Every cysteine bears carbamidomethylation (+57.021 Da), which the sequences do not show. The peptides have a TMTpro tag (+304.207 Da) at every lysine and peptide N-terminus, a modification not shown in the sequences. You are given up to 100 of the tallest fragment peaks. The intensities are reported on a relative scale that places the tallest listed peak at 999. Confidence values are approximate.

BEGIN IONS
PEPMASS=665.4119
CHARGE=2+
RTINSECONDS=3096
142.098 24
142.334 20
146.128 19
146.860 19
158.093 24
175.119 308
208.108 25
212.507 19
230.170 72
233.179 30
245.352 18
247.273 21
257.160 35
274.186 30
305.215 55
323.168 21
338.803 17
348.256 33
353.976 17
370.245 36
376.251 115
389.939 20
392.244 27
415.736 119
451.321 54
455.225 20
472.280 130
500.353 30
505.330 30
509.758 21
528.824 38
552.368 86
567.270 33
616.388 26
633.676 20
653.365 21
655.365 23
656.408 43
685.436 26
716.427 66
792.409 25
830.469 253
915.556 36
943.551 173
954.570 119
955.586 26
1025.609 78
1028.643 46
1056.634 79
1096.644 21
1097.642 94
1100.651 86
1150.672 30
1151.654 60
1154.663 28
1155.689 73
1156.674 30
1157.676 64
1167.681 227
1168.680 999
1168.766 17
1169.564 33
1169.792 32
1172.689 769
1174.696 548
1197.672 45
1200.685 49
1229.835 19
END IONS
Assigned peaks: 175.12 y1, 274.19 y2, 500.35 y4, 685.44 y6, 954.57 y9, 376.25 b1, 716.43 b5, 830.47 b6, 943.55 b7, 1056.63 b8, 158.09 y1-NH3, 257.16 y2-NH3, 370.25 y3-NH3, 348.26 a1, 915.56 a7, 1028.64 a8, 656.41 precursor-H2O 2+, 305.22 intact tag
Best candidate: AISS(-18.01)ANLLVR
Assignment confidence: 0.45
Not ruled out: AIS(-18.01)SANLLVR (0.40)
Too few site-determining ions to place the modification firmly.
Protein match: Echinoderm microtubule-associated protein-like 3 (EML3, Q32P44) | Residues: 174-183 | Measured neutral mass: 1328.809 Da

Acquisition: The material is from Homo sapiens. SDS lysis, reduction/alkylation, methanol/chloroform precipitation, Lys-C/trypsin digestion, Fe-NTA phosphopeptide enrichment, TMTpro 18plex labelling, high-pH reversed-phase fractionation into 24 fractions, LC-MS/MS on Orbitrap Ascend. Experimental condition: run type: fraction series; extract: Fe-NTA phosphopeptide enrichment; fraction: 13. The digesting enzyme was trypsin. The fragmentation method was HCD, and the measurements were made on Orbitrap Ascend.